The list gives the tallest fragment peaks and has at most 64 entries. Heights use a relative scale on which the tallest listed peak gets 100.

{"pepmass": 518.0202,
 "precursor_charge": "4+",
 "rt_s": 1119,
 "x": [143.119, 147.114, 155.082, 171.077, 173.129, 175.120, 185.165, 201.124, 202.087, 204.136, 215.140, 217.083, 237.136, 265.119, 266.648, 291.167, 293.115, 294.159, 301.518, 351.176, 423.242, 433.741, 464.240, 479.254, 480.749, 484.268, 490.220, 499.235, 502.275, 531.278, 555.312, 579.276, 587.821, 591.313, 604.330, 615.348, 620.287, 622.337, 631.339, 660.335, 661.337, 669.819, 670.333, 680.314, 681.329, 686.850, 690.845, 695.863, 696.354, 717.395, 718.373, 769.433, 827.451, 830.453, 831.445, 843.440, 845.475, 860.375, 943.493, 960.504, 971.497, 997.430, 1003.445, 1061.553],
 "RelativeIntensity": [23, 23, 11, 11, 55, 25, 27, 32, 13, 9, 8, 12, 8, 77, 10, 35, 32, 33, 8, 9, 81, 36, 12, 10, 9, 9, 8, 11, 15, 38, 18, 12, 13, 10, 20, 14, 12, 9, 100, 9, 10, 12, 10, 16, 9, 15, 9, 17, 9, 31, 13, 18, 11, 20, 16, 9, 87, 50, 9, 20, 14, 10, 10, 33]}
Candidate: K(fo)HGPVGLLHVDAHTDTTDK
Assignment confidence: 30%
Alternative assignments: (fo)-KHGPVGLLHVDAHTDTTDK (5%); something unlisted (65%)
The site of the modification is ambiguous.
Peak annotations (best match):
mz,ion
147.114,y1
294.159,b2
351.176,b3
464.240,y4
484.268,b9^2+
591.313,b11^2+
604.330,b6
620.287,y11^2+
680.314,y6
686.850,b13-NH3^2+
717.395,b7
1003.445,y9

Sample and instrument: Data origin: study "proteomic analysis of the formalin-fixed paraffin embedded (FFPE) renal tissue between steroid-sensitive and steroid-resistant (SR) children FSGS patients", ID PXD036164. The origin of the sample is Homo sapiens. Experimental condition: material: kidney biopsy, formalin-fixed paraffin-embedded; clinical group: focal segmental glomerulosclerosis (children). The digest was prepared with trypsin. The mass spectrometer used was Q Exactive HF, with HCD as the fragmentation method.